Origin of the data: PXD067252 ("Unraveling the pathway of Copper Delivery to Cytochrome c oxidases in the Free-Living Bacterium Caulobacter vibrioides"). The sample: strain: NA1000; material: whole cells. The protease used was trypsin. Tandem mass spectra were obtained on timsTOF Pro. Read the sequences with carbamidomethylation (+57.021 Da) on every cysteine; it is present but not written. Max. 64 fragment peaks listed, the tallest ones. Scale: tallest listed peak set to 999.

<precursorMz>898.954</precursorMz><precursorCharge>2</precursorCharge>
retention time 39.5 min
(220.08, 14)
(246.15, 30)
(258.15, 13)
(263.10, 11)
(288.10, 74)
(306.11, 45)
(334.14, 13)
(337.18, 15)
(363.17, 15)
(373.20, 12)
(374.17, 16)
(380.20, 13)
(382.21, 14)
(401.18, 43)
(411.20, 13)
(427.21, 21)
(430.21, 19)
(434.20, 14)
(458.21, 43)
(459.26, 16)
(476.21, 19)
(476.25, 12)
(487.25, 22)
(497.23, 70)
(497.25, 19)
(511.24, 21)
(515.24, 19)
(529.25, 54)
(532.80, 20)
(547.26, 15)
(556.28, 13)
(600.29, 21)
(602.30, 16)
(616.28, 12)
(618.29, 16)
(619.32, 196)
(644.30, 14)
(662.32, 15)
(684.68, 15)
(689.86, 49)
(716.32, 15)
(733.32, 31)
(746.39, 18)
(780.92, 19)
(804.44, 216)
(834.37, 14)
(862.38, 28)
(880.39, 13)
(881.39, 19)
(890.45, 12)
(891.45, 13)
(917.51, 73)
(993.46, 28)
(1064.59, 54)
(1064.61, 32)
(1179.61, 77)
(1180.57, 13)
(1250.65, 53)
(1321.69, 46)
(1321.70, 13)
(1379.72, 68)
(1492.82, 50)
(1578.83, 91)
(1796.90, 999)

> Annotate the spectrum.
y(2) at 246.15 | internal SLG at 258.15 | internal DF at 263.10 | b(3)-H2O at 288.10 | b(3) at 306.11 | internal ADF at 334.14 | internal PFE at 374.17 | b(4)-H2O at 401.18 | b(5)-H2O at 458.21 | y(8) 2+ at 459.26 | b(5) at 476.21 | b(6)-H2O at 529.25 | y(9) 2+ at 532.80 | b(6) at 547.26 | b(7)-H2O at 600.29 | y(5)-NH3 at 602.30 | b(7) at 618.29 | y(5) at 619.32 | y(13) 2+ at 689.86 | b(8) at 733.32 | y(14) 2+ at 746.39 | y(15)-H2O 2+ at 780.92 | y(7) at 804.44 | b(9)-H2O at 862.38 | b(9) at 880.39 | precursor-NH3 2+ at 890.45 | y(8) at 917.51 | b(10) at 993.46 | y(9) at 1064.59 | y(10) at 1179.61 | y(11) at 1250.65 | y(12) at 1321.69 | y(15) at 1578.83 | precursor at 1796.90

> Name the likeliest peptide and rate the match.
SMSLGAADFIGKPFEAR
Confidence: confident, 99%
Could also be: none in contention

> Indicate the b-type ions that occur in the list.
b3, b5, b6, b7, b8, b9 and b10.

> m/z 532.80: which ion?
Peak at m/z 532.80, assigned y(9) 2+: the last 9 residues (FIGKPFEAR), charge 2+.

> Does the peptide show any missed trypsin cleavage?
It has none.

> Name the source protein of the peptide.
Two-component receiver domain protein (CCNA_00625, A0A0H3C5W1), residues 95 to 111.